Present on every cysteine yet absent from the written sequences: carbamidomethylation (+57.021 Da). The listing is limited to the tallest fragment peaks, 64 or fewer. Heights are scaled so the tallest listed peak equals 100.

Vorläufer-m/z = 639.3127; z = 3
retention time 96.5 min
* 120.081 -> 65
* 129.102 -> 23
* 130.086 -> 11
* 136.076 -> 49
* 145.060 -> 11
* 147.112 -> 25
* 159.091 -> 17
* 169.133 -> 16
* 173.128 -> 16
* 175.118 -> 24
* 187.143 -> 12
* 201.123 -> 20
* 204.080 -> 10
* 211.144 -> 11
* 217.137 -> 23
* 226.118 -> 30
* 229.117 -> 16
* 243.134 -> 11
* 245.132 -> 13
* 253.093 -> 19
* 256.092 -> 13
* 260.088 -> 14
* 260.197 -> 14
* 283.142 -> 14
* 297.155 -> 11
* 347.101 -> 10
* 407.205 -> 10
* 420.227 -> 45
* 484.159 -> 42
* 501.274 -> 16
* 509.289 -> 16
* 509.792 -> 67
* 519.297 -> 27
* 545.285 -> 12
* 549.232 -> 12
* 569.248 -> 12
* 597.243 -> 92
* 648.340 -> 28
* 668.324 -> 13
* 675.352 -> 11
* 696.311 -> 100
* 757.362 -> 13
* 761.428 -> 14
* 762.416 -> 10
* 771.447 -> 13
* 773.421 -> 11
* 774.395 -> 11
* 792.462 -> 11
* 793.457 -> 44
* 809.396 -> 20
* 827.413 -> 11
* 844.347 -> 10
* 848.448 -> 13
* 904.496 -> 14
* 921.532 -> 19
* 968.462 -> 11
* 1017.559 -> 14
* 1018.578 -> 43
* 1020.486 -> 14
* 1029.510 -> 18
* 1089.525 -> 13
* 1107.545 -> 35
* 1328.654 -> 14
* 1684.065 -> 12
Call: HDCALVISGDSLEVCLK
How sure: secure, 99%
Lower-ranked matches: none found
Modified residues: only the fixed ones; Formula: C80H134N22O28S2; Calculated monoisotopic mass: 1914.9179 Da; Precursor mass error: -0.9 ppm; Bonds covered: 13 of 16; Precursor neutral mass: 1914.916 Da
Labelled peaks: y1-H2O+ (129.102), y1-NH3+ (130.086), y1+ (147.112), b2+ (253.093), internal SGD (260.088), y2+ (260.197), internal DCA (347.101), y3+ (420.227), b4+ (484.159), y4+ (519.297), b11-H2O++ (569.248), b5+ (597.243), y5+ (648.340), b6+ (696.311), y6+ (761.428), b7+ (809.396), y7+ (848.448), y9+ (1020.486), y10-H2O+ (1089.525), y10+ (1107.545)

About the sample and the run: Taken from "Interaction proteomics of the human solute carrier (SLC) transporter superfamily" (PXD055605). Sample species: Homo sapiens. Experimental condition: strain: HEK 293 Jump In T-REx; material: cells; genotype: overexpression of strep-HA-tagged SLC15A3; treatment: doxycycline induction; dose: 1 µg/mL doxycycline; time: 24 h induction; medium: high-glucose DMEM with 10% FBS; extract: StrepTactin affinity purification. Digestion: trypsin. MS/MS on Q Exactive, fragmentation by HCD.